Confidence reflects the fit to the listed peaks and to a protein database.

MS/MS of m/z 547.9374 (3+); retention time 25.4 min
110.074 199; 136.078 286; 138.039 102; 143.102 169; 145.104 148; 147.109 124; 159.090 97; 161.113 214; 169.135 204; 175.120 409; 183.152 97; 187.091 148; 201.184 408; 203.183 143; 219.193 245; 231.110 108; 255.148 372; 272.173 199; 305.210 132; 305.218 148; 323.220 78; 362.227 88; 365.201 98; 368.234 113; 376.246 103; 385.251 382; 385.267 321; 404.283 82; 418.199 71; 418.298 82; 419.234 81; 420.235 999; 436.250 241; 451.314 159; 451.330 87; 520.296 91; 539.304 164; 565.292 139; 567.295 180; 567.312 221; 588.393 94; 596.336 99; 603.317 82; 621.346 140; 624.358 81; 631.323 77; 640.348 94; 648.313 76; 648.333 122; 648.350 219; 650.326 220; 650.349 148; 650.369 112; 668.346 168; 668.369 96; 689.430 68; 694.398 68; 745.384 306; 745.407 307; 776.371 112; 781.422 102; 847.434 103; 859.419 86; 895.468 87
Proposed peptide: [+304.2054]-METEAEFDPIR (prob. 90%)
Elemental formula: C64[13C]7H112N17[15N]O24S
Error: -7.2 ppm
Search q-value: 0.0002
Observed mass: 1640.790 Da
Residues the ladder does not order: T3-E4, A5-D8, P9-I10
Annotation: 175.12 y(1), 385.25 y(3), 847.43 y(7), 436.25 b(1), 565.29 b(2), 368.23 y(3)-NH3, 648.33 b(3)-H2O, 305.21 tag ion

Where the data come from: The sample analysed here came from Arachis hypogaea. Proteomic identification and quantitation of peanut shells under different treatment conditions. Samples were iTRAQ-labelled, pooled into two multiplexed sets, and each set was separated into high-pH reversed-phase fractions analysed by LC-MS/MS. Sample conditions: run type: fraction series; material: shell; extract: high-pH reversed-phase peptide fraction; itraq channels: mixed treatment conditions. Digestion enzyme: trypsin. Instrument for these spectra: TripleTOF 5600.